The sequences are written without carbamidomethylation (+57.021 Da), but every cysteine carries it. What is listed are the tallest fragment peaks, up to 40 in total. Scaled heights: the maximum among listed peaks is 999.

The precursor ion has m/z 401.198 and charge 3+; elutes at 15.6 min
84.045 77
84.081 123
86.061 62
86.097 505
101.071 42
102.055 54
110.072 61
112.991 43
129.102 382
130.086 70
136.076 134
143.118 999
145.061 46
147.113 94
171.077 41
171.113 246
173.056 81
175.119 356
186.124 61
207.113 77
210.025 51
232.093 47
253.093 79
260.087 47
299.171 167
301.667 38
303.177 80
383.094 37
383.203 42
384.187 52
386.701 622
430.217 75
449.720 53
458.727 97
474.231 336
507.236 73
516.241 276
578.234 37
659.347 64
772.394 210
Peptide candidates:
- GLDGSP[Oxidation]GKP[Oxidation]GER (75%)
Assigned peaks:
84.045 77 imm E-H2O
84.081 123 imm K-NH3
86.061 62 n/a
86.097 505 imm L/I
101.071 42 n/a
102.055 54 imm E
110.072 61 n/a
112.991 43 n/a
129.102 382 n/a
130.086 70 n/a
136.076 134 n/a
143.118 999 a2
145.061 46 GS internal
147.113 94 n/a
171.077 41 P[Oxidation]G internal
171.113 246 b2
173.056 81 DG internal
175.119 356 y1
186.124 61 GK internal
207.113 77 n/a
210.025 51 n/a
232.093 47 n/a
253.093 79 n/a
260.087 47 DGS internal
299.171 167 P[Oxidation]GK internal
301.667 38 y5++
303.177 80 n/a
383.094 37 n/a
383.203 42 n/a
384.187 52 n/a
386.701 622 y7++
430.217 75 y8++
449.720 53 b10++
458.727 97 y9++
474.231 336 y4
507.236 73 y10-H2O++
516.241 276 y10++
578.234 37 n/a
659.347 64 y6
772.394 210 y7

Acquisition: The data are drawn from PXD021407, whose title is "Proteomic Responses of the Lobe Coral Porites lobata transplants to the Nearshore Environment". Taxonomy: Porites lobata. Sample details: material: coral fragment; extract: host S9 post-mitochondrial protein fraction, tryptic digest. The protein sample was treated with trypsin for digestion. Instrument: Q Exactive; fragmentation: HCD.